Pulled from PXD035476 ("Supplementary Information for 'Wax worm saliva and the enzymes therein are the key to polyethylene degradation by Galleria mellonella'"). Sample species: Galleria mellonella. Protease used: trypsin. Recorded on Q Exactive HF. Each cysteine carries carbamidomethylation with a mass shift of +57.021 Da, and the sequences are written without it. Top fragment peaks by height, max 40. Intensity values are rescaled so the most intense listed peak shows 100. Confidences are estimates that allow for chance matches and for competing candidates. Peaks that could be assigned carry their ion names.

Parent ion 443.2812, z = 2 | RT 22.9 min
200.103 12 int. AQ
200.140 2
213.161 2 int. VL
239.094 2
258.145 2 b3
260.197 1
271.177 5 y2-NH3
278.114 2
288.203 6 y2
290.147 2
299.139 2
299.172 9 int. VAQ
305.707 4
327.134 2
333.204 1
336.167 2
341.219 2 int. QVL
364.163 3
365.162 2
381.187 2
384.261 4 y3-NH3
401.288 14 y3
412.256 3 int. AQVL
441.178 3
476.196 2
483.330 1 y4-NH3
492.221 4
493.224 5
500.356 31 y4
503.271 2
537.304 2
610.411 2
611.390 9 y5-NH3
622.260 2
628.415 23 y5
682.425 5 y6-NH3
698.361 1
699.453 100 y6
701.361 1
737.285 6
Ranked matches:
#1 SVAQVLIR (confidence 0.99)
Modifications: none
Precursor error: +3.9 ppm
Cleavages seen: 5 of 7
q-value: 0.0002
Observed mass: 884.548 Da
Order taken from the database: S1-V2, I7-R8